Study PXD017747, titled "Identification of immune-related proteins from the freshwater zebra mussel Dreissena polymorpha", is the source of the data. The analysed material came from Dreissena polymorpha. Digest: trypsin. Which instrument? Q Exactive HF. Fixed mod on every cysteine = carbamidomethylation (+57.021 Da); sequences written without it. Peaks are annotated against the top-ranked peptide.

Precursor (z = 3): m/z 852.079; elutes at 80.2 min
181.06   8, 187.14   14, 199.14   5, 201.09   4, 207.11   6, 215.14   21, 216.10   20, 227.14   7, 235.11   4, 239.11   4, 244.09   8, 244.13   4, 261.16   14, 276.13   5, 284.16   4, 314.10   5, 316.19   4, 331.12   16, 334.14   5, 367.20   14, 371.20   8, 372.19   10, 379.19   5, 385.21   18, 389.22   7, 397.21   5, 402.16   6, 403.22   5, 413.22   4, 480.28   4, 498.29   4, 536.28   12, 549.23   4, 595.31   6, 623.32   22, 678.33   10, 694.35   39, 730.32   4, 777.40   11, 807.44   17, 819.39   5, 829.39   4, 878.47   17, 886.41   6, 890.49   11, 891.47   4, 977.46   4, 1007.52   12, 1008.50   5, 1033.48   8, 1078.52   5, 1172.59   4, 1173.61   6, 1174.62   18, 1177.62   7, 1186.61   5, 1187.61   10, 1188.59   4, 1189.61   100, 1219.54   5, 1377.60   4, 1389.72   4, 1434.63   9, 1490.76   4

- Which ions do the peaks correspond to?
  261.16: y2 +NK
389.22: y3 +Q
536.28: y4 +F
623.32: y5 +S
694.35: y6 +A
807.44: y7 +I
878.47: y8 +A
1007.52: y9 +E
1177.62: y11 +GL
216.10: b2 +SQ
331.12: b3 +D
402.16: b4 +A
549.23: b5 +F
886.41: b8 +VTH
1033.48: b9 +F
1377.60: b12 +TNE
1434.63: b13 +G
244.13: y2-NH3
371.20: y3-H2O
372.19: y3-NH3
314.10: b3-NH3
334.14: int(DAF)
385.21: int(EAIA)

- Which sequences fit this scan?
  SQDAFVTHFTNEGLEAIASFQNK
Conf.: 99%